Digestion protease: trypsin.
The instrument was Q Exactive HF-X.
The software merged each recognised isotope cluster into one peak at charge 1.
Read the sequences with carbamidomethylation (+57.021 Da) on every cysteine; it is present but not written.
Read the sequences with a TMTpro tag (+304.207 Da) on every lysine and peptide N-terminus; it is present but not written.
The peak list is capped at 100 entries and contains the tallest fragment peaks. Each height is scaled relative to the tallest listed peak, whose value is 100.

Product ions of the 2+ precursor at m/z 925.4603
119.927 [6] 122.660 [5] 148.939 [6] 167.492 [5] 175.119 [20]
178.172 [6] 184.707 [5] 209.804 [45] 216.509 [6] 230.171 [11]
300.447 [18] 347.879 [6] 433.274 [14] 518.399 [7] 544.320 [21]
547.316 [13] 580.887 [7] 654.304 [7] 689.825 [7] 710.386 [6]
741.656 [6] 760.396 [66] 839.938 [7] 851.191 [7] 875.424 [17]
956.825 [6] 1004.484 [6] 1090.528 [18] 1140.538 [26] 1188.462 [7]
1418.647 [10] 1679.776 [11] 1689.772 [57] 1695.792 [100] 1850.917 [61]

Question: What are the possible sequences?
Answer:
  QNYHQDSEAAINR - 0.99

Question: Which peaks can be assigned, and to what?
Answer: 760.40 y7+, 1140.54 y10+, 544.32 y5+, 175.12 y1+, 1090.53 b6+, 875.42 y8+, 433.27 b1+, 547.32 b2+, 710.39 b3+